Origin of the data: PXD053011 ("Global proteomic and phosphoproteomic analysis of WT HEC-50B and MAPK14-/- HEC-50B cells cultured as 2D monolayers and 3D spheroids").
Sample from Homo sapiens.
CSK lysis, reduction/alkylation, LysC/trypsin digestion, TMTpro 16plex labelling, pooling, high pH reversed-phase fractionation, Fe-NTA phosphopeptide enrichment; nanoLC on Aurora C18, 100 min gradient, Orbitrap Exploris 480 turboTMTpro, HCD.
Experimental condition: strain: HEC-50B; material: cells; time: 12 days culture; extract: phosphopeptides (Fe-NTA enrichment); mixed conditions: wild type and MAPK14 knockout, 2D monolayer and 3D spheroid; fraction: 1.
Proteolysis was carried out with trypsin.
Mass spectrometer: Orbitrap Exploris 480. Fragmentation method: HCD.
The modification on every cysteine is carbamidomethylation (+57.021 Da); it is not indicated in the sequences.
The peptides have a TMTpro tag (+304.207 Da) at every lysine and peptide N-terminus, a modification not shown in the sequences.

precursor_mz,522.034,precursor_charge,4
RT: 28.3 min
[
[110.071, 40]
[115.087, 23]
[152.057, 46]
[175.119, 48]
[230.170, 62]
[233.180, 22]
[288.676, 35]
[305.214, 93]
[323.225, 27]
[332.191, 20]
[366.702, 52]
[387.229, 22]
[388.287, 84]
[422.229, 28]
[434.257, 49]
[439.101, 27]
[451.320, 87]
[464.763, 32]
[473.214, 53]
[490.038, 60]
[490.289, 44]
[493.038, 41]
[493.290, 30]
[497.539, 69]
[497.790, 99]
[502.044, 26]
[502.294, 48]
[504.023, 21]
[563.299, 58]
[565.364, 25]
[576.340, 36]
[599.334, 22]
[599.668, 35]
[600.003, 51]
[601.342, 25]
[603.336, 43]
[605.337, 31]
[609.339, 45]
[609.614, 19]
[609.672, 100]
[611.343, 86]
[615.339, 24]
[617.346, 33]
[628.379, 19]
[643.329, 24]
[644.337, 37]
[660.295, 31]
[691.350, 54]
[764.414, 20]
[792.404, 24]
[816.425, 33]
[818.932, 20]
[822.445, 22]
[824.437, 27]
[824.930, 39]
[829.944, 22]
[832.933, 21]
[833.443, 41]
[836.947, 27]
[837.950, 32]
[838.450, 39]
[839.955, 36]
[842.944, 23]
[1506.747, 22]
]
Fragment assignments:
288.676: b2++
305.214: tag ion
332.191: b3++
366.702: b4-H3PO4++
451.320: y1
497.539: precursor-H3PO4++++
497.790: precursor-H3PO4++++ M+1
576.340: b2
628.379: y6++
Likeliest peptide: RDSS[+79.9663]GGKEEK
Estimated probability: 0.90
Other candidates: none close
Modifications: phosphorylation on S4
Theoretical neutral mass: 2084.1085 Da
Intensity explained: 20%
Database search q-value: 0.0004
From protein: THO complex subunit 2 (THOC2, Q8NI27)
Protein positions: 1574-1583
Organism: Homo sapiens
Measured neutral mass: 2084.107 Da
Order not fixed by the main ion series: R1-D2, G5-E9